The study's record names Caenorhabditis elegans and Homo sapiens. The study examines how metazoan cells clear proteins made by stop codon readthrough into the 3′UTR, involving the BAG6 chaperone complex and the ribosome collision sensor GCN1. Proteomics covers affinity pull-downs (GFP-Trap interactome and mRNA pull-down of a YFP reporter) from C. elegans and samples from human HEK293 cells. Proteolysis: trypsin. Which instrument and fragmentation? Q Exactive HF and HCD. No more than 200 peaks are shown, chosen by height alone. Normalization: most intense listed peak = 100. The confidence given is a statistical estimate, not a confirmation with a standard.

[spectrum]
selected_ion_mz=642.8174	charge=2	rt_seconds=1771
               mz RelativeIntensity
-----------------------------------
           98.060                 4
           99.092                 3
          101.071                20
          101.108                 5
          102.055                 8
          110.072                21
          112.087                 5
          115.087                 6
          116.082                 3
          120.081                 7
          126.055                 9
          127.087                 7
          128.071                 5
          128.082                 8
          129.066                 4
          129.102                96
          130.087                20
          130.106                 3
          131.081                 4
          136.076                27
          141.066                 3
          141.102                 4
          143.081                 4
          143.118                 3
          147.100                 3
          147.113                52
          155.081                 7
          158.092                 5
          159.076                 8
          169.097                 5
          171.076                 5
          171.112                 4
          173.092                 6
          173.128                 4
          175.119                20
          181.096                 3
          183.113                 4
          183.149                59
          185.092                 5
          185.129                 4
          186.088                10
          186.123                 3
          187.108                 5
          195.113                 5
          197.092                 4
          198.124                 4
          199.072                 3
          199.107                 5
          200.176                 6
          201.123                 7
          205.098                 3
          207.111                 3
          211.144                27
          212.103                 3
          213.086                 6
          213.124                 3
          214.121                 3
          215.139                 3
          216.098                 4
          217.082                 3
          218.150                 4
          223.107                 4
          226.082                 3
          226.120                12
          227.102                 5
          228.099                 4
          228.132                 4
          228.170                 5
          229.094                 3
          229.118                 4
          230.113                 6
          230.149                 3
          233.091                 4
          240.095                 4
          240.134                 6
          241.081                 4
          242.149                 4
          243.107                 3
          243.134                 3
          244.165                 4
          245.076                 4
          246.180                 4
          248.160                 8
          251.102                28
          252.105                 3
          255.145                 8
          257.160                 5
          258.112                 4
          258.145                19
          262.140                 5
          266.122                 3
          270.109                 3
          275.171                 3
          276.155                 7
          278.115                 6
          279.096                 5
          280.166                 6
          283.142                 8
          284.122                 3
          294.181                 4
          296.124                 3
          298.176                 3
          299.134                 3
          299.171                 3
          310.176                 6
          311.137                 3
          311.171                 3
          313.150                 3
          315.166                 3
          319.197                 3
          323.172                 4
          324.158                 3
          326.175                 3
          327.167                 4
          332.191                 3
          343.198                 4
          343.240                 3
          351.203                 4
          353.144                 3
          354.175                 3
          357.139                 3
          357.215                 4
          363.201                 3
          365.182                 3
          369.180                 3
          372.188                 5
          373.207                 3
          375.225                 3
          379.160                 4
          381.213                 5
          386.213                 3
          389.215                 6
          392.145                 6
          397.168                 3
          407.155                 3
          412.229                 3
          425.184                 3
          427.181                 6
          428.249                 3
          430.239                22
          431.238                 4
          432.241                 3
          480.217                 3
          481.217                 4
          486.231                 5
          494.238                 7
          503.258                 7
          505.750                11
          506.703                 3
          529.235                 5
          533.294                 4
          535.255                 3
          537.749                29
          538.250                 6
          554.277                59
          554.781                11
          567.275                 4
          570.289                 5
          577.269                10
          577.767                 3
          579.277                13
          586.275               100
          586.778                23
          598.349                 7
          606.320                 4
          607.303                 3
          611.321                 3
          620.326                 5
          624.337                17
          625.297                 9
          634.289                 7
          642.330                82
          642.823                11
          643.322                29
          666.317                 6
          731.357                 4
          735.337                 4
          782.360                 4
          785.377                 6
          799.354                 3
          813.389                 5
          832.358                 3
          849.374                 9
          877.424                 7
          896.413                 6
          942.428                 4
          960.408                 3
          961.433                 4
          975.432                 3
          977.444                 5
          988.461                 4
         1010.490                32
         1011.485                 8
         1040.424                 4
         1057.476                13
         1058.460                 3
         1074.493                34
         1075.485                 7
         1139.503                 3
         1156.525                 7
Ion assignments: 147.113 -> y1, 275.171 -> y2, 389.215 -> y3, 503.258 -> y4, 666.317 -> y5, 813.389 -> y6, 942.428 -> y7, 529.235 -> y8 2+, 1156.525 -> y9, 228.170 -> b2, 343.198 -> b3, 896.413 -> b7, 129.102 -> y1-H2O, 130.087 -> y1-NH3, 257.160 -> y2-H2O, 258.145 -> y2-NH3, 372.188 -> y3-NH3, 486.231 -> y4-NH3, 1040.424 -> y8-NH3, 1139.503 -> y9-NH3, 211.144 -> b2-NH3, 326.175 -> b3-NH3, 101.108 -> a1, 200.176 -> a2, 101.071 -> immonium Q, 102.055 -> immonium E, 120.081 -> immonium F, 136.076 -> immonium Y, 130.106 -> y1-H2O isotope
Candidate: KVDEFYNNQK [98%]
Modified residues: none; Calculated mass: 1283.6146 Da; Error: +4.4 ppm; Intensity explained: 22%; Cleavages seen: 9 of 9; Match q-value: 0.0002; Protein's organism: Caenorhabditis elegans; Observed mass: 1283.620 Da; Stretches of unproven order: none
Apparently also in the isolation window: LPPQNTGM(ox)GPEK (2+, m/z 642.82): 276.155 -> y2, 373.207 -> y3, 577.269 -> y5, 634.289 -> y6, 735.337 -> y7, 849.374 -> y8, 1074.493 -> y10